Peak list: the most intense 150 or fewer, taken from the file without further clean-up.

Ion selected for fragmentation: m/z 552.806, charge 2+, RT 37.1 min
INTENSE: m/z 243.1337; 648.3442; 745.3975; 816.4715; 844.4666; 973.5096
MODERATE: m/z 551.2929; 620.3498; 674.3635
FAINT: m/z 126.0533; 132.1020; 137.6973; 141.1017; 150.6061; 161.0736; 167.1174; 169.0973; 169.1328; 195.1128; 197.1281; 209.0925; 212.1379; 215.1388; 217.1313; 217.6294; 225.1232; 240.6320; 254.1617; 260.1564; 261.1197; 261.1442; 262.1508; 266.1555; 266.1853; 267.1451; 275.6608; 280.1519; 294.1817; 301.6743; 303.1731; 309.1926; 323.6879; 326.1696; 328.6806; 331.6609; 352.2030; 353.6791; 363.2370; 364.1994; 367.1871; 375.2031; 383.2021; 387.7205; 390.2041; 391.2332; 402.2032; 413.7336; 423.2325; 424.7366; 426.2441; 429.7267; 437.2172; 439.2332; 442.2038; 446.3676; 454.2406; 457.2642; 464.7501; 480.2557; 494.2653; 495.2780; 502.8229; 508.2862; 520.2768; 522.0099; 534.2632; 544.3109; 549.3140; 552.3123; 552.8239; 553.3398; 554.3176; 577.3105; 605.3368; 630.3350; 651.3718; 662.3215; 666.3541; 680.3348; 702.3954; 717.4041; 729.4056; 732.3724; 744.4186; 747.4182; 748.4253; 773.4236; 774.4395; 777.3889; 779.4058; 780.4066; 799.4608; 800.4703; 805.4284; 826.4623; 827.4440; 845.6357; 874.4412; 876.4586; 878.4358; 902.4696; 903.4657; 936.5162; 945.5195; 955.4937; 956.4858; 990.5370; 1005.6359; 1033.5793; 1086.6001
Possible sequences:
- APREPPPVEL - almost certain
PTMs: none | Elemental formula: C50H81N13O15 | Theoretical neutral mass: 1103.5975 Da | Share of listed intensity explained: 84% | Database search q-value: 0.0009 | Protein: Zinc finger and BTB domain-containing protein 17 (ZBTB17, Q13105) | Protein positions: 188-197 | Species: Homo sapiens | Order taken from the database: A1-P2, R3-E4
Interpreted peaks: 844.4666 is b8, 745.3975 is b7, 648.3442 is b6, 816.4715 is a8, 243.1337 is y2-18, 973.5096 is b9, 674.3635 is internal PREPPP, 620.3498 is a6, 717.4041 is a7, 197.1281 is internal PV, 577.3105 is internal PREPP, 454.2406 is b4, 132.1020 is y1, 945.5195 is a9, 261.1442 is y2, 630.3350 is b6-18, 651.3718 is y6, 457.2642 is y4, 955.4937 is b9-18, 326.1696 is internal PVE, 480.2557 is internal PREP, 426.2441 is a4, 169.1328 is internal PV-28, 520.2768 is internal PPPVE, 936.5162 is y8, 826.4623 is b8-18, 827.4440 is b8-17, 364.1994 is b7-18^2+, 294.1817 is internal PPV, 169.0973 is b2, 534.2632 is b5-17, 141.1017 is a2, 195.1128 is internal PP, 413.7336 is b8-18^2+, 267.1451 is b5-18^2+, 391.2332 is internal PPPV, 508.2862 is y9-18^2+, 254.1617 is internal PR, 383.2021 is internal PRE, 437.2172 is b4-17, 167.1174 is internal PP-28

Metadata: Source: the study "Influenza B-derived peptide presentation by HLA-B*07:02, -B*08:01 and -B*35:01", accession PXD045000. Species sampled: Homo sapiens. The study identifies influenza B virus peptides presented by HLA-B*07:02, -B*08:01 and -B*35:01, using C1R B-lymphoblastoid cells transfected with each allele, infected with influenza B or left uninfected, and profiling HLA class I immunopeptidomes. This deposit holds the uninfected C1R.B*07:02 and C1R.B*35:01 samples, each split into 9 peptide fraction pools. Recorded for this sample: strain: C1R.B*07:02; material: B-lymphoblastoid cells; genotype: transfected with HLA-B*07:02; treatment: uninfected; extract: HLA class I peptides immunopurified with W6/32 antibody; fraction: pool 5. Measurement was carried out with no protease digestion. Measured on Q Exactive.